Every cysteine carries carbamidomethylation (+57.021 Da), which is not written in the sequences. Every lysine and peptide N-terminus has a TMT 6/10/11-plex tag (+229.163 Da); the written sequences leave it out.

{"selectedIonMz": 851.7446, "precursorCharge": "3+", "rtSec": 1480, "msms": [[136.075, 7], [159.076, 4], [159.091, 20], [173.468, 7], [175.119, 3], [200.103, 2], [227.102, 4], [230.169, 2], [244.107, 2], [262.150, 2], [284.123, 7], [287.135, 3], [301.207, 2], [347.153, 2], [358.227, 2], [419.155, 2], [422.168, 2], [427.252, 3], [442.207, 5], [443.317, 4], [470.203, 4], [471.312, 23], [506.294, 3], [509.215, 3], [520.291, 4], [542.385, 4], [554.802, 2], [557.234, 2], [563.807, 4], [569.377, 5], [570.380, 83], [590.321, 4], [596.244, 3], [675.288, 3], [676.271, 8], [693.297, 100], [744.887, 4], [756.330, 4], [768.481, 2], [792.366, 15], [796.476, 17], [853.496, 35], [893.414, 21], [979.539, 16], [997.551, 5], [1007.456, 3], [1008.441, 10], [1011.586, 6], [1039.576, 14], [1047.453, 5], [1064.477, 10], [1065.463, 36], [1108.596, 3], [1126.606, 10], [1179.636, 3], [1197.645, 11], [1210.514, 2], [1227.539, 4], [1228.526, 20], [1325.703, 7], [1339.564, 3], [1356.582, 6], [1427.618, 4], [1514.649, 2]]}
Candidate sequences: {"AGIVPEGWSAQYGN(+0.98)TVPSSCSR": "98%"}
Calculated monoisotopic mass: 2552.2168 Da; Explained intensity: 86%; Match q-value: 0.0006; Protein: Glucoamylase (CTHT_0002240, G0RZA2)
Labelled peaks: 136.075 = imm. Y | 159.076 = int(SA) | 159.091 = imm. W | 175.119 = y1 | 200.103 = int(AQ) | 227.102 = int(PE) | 230.169 = whole tag | 244.107 = int(GW) | 262.150 = y2 | 284.123 = int(PEG) | 287.135 = int(SAQ) | 301.207 = b1 | 347.153 = y6^2+ | 358.227 = b2 | 443.317 = a3 | 470.203 = int(PEGW) | 471.312 = b3 | 509.215 = y4 | 542.385 = a4 | 557.234 = int(PEGWS) | 570.380 = b4 | 596.244 = y5 | 675.288 = y6-H2O | 676.271 = y6-NH3 | 693.297 = y6 | 768.481 = a6 | 792.366 = y7 | 796.476 = b6 | 853.496 = b7 | 893.414 = y8 | 1008.441 = y9 | 1011.586 = a8 | 1039.576 = b8 | 1047.453 = y10-H2O | 1065.463 = y10 | 1108.596 = b9-H2O | 1126.606 = b9 | 1179.636 = b10-H2O | 1197.645 = b10 | 1210.514 = y11-H2O | 1228.526 = y11 | 1325.703 = b11 | 1339.564 = y12-NH3 | 1356.582 = y12 | 1427.618 = y13 | 1514.649 = y14

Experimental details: Organism: Thermochaetoides thermophila. The sample: strain: CGMCC 3.17990; material: mycelium; medium: CCM medium; time: 3 days growth; temperature: 30, 50 and 55 °C mixed in one TMT set; fraction: 3. Cleavage enzyme: trypsin. Setup: Q Exactive Plus, HCD.